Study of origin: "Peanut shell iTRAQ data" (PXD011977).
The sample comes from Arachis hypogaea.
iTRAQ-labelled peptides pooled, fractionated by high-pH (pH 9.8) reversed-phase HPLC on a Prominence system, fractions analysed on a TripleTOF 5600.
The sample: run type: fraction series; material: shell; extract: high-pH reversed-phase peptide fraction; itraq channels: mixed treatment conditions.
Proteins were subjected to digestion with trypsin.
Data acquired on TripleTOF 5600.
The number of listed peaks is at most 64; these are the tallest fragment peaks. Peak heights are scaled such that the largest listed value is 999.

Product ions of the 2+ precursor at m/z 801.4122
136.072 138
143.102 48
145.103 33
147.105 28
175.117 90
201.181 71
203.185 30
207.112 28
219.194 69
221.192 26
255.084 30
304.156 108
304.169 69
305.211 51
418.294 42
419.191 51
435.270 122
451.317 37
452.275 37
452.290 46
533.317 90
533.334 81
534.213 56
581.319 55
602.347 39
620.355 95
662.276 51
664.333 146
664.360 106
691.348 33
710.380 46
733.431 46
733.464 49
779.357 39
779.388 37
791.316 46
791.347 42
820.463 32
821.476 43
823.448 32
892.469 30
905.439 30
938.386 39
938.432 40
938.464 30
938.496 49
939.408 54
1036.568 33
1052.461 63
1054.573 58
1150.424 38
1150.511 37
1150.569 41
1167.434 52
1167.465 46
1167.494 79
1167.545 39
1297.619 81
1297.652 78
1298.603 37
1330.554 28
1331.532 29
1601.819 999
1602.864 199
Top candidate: (+304.21)-FEELN(+0.98)NDLFR (confident, 99%)
Modifications: an iTRAQ 8-plex tag on the N-terminus and deamidation on N5
Elemental formula: C65[13C]7H108N17[15N]O23
Error: +3.7 ppm
Bonds covered: 7 of 9
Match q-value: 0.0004
Measured neutral mass: 1600.810 Da
Order taken from the database: N6-D7, L8-F9
Annotation:
- y(1), 175.12
- y(3), 435.27
- y(5), 664.33
- y(6), 779.36
- y(7), 892.47
- b(1), 452.28
- b(2), 581.32
- b(3), 710.38
- b(4), 823.45
- b(5), 938.46
- b(7), 1167.55
- b(7)-NH3, 1150.51
- whole tag, 305.21